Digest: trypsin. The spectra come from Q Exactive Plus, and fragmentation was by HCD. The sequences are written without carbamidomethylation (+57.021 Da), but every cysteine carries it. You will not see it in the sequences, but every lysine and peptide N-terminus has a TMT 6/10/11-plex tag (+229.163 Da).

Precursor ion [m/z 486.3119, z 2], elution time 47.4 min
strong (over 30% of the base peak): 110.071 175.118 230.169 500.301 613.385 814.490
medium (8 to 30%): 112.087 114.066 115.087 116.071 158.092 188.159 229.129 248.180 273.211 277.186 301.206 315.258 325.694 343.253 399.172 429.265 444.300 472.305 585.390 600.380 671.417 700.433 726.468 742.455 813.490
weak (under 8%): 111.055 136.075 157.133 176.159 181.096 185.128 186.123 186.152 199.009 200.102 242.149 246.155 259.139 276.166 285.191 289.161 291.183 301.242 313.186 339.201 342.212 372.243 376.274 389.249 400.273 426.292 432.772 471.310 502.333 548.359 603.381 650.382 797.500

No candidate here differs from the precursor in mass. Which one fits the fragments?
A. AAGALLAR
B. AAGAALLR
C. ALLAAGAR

A. b and y ions matched in the spectrum: 11 for A, 8 for B and 6 for C.

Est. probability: 0.99
Annotated peaks:
- immonium R-NH3, 112.087
- int. AL-CO, 157.133
- y1-NH3, 158.092
- y1, 175.118
- int. AL, 185.128
- int. AGA, 200.102
- y2-NH3, 229.129
- intact tag, 230.169
- int. GAL, 242.149
- y2, 246.155
- a1, 273.211
- b1, 301.206
- int. AGAL, 313.186
- y3-NH3, 342.212
- b2, 372.243
- b3, 429.265
- a4, 472.305
- b4, 500.301
- a5, 585.390
- y6, 600.380
- b5, 613.385
- y7, 671.417
- b6, 726.468
- b7, 797.500